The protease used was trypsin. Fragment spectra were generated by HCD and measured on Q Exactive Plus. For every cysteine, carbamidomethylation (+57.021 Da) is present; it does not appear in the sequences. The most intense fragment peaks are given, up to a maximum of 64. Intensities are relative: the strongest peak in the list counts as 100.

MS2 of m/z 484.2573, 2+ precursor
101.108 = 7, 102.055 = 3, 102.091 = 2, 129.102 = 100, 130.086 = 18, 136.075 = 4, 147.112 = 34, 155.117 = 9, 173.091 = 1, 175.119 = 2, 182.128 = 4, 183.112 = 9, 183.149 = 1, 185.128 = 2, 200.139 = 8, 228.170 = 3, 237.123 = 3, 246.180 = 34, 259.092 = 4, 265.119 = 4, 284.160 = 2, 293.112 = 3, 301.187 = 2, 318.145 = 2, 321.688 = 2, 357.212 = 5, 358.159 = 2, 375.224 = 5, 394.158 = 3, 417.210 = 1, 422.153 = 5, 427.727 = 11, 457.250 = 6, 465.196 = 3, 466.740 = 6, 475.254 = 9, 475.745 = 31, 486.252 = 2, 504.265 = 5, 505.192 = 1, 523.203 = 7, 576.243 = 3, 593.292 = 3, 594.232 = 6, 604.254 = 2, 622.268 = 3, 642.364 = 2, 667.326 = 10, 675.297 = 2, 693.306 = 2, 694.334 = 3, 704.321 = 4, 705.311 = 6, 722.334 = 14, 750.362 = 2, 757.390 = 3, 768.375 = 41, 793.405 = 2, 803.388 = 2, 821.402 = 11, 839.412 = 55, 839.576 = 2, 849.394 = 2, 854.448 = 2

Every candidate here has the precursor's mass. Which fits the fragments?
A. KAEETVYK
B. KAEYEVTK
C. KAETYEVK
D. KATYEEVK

D, KATYEEVK. Tally of matched b and y ions: 5 for A, 5 for B, 9 for C and 12 for D.

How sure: firm
Matched peaks: y1-H2O at 129.102; y7 at 839.412; y6 at 768.375; y2 at 246.180; y1 at 147.112; p-NH3++ at 475.745; y1-NH3 at 130.086; b6 at 722.334; b7 at 821.402; y5 at 667.326; b2-NH3 at 183.112; p-H2O++ at 475.254; b2 at 200.139; a1 at 101.108; TYEE internal at 523.203; b6-NH3 at 705.311; y3 at 375.224; YEE internal at 422.153; y3-H2O at 357.212; y4 at 504.265; b2-H2O at 182.128; EE internal at 259.092; b6-H2O at 704.321; TY internal at 265.119; Imm-Y at 136.075; b5 at 593.292; TYE internal at 394.158; ATYE internal at 465.196; Imm-E at 102.055; a6 at 694.334; y2-H2O at 228.170; YE internal at 293.112; TY-CO internal at 237.123; y6-H2O at 750.362; b3-NH3 at 284.160; b3 at 301.187; a7 at 793.405; EEV internal at 358.159; b7-H2O at 803.388; y4-H2O at 486.252; AT internal at 173.091
Probable co-eluting peptide: IPDGKPANR/2 at m/z 484.27, with y1 at 175.119; y4 at 457.250; y6 at 642.364; y7 at 757.390; y8 at 854.448